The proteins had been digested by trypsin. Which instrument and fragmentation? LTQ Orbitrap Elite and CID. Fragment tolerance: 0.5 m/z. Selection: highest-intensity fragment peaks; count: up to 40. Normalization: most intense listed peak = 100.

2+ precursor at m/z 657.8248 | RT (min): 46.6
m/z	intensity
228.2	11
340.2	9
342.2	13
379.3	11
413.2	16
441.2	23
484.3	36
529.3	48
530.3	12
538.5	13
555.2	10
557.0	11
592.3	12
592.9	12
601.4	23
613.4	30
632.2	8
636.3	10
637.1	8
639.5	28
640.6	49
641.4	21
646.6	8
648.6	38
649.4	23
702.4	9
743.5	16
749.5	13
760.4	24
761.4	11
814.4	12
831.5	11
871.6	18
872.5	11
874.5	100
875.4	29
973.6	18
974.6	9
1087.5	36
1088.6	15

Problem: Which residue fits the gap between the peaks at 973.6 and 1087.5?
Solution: Observed 113.9, residue mass 114.0, matched to asparagine (N).

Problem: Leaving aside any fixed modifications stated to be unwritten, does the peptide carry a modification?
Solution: Modifications to report: none.

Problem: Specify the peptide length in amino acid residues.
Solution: Number of residues: 12.

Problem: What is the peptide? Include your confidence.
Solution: INNVNFEGSHAL - 99%

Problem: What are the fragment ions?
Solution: y3 +HAL = 340.2, y5 +GS = 484.3, y6 +E = 613.4, y7 +F = 760.4, y8 +N = 874.5, y9 +V = 973.6, y10 +N = 1087.5, y11^2+ +N = 601.4, b2 +IN = 228.2, b3 +N = 342.2, b4 +V = 441.2, b6 +NF = 702.4, b7 +E = 831.5, b10^2+ +GSH = 557.0, b7-NH3 = 814.4, a4 = 413.2, prec-H2O^2+ = 648.6, y7 M+1 = 761.4, y8 M+1 = 875.4, y9 M+1 = 974.6, y10 M+1 = 1088.6

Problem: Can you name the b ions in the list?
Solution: b2, b3, b4, b6, b7 and b10.

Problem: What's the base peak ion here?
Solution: The peak at m/z 874.5 comes from y8, that is, the last 8 residues (NFEGSHAL), charge 1+.

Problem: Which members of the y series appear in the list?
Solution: y3, y5, y6, y7, y8, y9, y10 and y11.

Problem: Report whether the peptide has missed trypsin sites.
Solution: No, none.